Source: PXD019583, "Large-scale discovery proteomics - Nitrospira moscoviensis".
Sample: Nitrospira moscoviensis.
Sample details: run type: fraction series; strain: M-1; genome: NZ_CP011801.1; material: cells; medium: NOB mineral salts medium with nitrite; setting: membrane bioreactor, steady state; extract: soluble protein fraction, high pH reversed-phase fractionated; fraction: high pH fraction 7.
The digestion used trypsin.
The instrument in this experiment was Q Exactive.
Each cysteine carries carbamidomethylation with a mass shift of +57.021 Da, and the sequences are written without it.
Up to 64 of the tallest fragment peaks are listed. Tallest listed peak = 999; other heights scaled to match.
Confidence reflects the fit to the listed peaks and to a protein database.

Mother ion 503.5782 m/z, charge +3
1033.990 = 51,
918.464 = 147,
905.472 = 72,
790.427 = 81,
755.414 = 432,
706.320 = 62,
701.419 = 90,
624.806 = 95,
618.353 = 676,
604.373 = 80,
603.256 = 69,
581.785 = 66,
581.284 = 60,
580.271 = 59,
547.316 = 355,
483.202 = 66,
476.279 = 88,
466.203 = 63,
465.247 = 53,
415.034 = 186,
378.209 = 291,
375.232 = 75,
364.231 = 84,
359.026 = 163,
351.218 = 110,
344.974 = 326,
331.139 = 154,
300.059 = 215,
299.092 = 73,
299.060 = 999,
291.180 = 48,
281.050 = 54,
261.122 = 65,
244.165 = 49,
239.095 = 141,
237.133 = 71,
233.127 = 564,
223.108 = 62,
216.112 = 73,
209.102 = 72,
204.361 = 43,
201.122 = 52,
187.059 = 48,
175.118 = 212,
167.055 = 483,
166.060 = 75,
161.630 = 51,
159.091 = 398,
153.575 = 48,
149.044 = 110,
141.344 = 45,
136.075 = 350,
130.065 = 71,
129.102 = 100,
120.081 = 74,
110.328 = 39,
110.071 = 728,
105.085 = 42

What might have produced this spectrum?
#1 PYSGWYHAATTVR [99%]

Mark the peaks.
imm(H)	110.07
y6+	618.35
a2+	233.13
y7+	755.41
imm(W)	159.09
y5+	547.32
imm(Y)	136.08
y7++	378.21
y1+	175.12
SGW internal	331.14
y11++	624.81
y4+	476.28
y3+	375.23
HA internal	209.10
y10++ 13C	581.79
b2+	261.12
y10++	581.28
TV internal	201.12

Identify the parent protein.
Uncharacterized protein (NITMOv2_4476, A0A0K2GIT2), residues 119 to 131.